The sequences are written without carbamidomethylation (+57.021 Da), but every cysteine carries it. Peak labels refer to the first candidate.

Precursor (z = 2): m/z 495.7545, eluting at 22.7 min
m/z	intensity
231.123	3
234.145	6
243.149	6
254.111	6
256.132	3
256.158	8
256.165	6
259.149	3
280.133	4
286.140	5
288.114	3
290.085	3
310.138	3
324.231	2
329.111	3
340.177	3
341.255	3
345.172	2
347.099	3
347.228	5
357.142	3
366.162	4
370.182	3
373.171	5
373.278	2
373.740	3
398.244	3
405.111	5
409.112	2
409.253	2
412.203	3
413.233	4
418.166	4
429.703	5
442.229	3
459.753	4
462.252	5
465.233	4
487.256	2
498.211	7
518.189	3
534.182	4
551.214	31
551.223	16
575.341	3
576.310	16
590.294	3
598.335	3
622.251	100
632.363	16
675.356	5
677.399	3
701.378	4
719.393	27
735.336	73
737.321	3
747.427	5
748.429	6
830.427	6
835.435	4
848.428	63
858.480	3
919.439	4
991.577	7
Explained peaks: 256.165 [b3], 405.111 [int DCE], 534.182 [y4-NH3], 551.214 [y4], 622.251 [y5], 735.336 [y6], 848.428 [y7]
Peptide: AALLADCEK
Probability correct: 90%
Mods: only the fixed ones; Formula: C41H71N11O15S; Share of listed intensity explained: 51%; Cleavages seen: 4 of 8; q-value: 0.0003; Taxon: Caulobacter vibrioides

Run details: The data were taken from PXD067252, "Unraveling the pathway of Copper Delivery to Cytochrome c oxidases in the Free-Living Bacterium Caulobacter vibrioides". The sample derives from Caulobacter vibrioides NA1000. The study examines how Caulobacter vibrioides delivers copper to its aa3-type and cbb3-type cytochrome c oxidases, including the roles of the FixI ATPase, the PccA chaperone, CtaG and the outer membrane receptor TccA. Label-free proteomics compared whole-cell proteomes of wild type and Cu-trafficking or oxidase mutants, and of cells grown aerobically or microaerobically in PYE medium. Sample details: strain: NA1000; material: whole cells. Proteins were proteolysed with trypsin. Acquired on timsTOF Pro.